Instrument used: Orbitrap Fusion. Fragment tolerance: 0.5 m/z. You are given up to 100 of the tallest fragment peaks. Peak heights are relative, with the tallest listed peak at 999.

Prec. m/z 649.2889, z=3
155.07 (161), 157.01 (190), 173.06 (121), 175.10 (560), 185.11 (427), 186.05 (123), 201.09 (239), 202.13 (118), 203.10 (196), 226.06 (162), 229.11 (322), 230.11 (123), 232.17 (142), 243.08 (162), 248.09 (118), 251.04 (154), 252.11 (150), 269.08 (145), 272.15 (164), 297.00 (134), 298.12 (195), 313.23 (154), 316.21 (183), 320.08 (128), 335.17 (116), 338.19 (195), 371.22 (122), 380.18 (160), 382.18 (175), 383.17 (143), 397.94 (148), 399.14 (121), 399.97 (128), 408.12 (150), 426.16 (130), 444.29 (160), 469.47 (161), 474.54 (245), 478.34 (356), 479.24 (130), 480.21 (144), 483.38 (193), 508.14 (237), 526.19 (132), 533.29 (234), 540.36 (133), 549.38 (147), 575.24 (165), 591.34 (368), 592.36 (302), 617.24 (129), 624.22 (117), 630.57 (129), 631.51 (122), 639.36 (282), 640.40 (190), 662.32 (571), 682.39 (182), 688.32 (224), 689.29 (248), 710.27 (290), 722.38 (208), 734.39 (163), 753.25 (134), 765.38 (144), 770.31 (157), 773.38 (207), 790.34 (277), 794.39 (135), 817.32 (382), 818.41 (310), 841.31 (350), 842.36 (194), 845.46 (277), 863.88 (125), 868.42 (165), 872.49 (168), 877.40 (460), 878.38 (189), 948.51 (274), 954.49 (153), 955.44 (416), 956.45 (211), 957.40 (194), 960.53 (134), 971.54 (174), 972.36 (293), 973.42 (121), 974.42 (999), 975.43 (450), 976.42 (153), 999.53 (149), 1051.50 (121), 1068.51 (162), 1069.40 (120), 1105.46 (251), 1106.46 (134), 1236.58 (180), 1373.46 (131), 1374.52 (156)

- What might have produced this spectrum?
  AMNQQHMMPSQAFQMR[+10.0083] [very high, 99%]

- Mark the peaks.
  y8 974.42
y5 662.32
a2 175.10
y7 877.40
y8 isotope 975.43
y1 185.11
y4 591.34
b7 841.31
b8 972.36
b6 710.27
y6 790.34
y9 1105.46
y6-NH3 773.38
b2 203.10
y2-H2O 298.12
b7 isotope 842.36
y7 isotope 878.38
y2 316.21
y10 1236.58
y14++ or b15-H2O++ 872.49
y3 444.29
y9 isotope 1106.46
y3-H2O 426.16
b8 isotope 973.42